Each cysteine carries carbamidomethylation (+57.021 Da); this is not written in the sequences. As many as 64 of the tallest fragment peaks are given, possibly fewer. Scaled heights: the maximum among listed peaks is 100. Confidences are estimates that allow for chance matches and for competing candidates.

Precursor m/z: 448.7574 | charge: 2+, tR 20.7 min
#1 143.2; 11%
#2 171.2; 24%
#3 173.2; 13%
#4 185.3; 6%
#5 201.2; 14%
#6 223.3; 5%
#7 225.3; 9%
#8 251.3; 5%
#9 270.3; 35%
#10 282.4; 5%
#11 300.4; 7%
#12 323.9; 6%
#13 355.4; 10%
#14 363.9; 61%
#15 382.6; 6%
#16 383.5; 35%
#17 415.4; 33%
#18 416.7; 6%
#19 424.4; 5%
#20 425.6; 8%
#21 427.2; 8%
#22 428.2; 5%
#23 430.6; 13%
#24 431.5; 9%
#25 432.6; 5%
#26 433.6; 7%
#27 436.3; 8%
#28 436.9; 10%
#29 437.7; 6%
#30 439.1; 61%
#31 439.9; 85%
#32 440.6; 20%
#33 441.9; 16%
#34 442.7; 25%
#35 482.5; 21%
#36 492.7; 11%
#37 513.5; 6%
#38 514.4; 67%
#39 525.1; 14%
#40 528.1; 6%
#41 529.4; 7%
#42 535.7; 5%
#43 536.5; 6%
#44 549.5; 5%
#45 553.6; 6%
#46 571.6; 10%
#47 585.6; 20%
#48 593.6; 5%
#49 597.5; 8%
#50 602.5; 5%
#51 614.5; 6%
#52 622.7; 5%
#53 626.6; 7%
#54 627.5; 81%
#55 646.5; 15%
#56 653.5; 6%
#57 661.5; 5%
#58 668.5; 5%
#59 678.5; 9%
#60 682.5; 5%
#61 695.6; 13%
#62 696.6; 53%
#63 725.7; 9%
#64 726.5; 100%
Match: no reliable match
Precursor neutral mass: 895.500 Da

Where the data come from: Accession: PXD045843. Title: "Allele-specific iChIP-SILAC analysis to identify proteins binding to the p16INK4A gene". Sampled organism(s): Homo sapiens. Recorded for this sample: strain: HCT116; material: cells; treatment: anti-FLAG immunoprecipitation (iChIP of p16INK4A locus). Enzyme: trypsin. Mass spectrometer LTQ Orbitrap Velos, fragmentation CID. Fragments were measured at unit resolution, so match them within 0.5 m/z.